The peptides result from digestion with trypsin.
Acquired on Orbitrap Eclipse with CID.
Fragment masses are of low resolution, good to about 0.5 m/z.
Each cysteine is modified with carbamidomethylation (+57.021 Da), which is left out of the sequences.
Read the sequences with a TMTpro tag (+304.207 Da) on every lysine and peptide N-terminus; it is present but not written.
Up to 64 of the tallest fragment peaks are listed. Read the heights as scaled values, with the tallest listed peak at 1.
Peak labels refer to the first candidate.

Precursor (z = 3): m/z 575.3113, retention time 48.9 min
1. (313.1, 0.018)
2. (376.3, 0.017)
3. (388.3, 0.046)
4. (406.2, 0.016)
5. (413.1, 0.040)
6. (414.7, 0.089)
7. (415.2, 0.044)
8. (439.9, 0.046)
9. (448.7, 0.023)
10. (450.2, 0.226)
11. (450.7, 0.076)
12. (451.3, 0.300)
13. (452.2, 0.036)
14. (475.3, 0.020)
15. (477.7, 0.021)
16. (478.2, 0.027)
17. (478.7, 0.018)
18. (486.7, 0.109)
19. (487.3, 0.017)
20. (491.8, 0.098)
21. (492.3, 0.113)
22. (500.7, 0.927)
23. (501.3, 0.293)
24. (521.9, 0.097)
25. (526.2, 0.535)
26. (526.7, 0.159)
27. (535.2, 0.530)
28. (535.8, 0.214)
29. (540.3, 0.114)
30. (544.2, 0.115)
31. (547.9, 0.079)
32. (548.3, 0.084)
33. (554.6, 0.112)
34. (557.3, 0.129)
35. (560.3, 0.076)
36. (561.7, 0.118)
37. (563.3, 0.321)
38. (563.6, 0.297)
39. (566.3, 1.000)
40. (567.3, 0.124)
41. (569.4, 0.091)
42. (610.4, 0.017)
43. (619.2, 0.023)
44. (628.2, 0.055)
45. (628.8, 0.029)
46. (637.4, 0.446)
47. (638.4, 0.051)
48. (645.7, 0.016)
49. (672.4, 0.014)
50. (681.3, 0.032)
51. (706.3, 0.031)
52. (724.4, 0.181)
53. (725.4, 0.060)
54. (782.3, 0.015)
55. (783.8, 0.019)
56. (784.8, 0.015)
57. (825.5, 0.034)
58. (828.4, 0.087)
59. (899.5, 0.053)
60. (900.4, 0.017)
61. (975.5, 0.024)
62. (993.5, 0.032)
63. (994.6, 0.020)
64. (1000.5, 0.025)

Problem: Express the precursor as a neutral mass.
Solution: Using (m/z − 1.00728) × 3, the mass is 1722.912 Da.

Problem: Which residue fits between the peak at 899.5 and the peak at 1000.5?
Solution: The gap amounts to 101.0; the matching residue is threonine (T) at residue mass 101.0.

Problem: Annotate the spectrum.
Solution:
413.1,y5²⁺
414.7,b5²⁺
448.7,y6²⁺
450.2,b6²⁺
451.3,y1
452.2,y1 13C
491.8,b7-H2O²⁺
500.7,b7²⁺
535.2,b8-H2O²⁺
544.2,b8²⁺
548.3,y2-H2O
566.3,y2
567.3,y2 13C
569.4,p-H2O³⁺
637.4,y3
638.4,y3 13C
681.3,b4
706.3,y4-H2O
724.4,y4
725.4,y4 13C
825.5,y5
828.4,b5
899.5,b6
900.4,b6 13C
1000.5,b7

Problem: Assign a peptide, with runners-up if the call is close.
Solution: AYAAM(+15.99)ATSADK
Confidence: 0.99

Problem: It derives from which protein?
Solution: Dihydroxy-acid dehydratase (ilvD, A0A291QDH3), residues 597 to 607.